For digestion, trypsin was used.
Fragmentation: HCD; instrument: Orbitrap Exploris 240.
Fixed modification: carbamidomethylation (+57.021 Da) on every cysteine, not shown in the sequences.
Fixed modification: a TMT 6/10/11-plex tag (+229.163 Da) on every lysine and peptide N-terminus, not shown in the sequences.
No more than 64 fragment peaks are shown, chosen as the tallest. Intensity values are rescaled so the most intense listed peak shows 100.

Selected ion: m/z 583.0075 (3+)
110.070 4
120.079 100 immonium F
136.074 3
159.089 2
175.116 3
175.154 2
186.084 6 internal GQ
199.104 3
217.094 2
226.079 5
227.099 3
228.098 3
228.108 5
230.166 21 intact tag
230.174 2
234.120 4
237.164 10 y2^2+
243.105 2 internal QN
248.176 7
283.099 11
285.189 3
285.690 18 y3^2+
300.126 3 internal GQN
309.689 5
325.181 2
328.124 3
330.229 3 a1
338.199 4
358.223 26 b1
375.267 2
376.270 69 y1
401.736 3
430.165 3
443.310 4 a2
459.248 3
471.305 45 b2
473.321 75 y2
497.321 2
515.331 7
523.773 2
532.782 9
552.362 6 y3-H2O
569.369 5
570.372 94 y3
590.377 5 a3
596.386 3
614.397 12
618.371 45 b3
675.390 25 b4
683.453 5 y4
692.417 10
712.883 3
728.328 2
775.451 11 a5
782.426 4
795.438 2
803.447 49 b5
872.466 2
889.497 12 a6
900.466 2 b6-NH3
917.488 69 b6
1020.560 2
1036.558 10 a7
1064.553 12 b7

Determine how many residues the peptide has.
11 amino acid residues.

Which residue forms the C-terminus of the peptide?
Residue: lysine (K).

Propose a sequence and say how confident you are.
QIFGQNFIPPK
Conf.: 99%

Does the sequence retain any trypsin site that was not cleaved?
Zero missed sites.

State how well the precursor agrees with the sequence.
Calc. m/z 583.0151, error -13.0 ppm.

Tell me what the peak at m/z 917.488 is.
m/z 917.488 = b6; the first 6 residues (QIFGQN), charge 1+.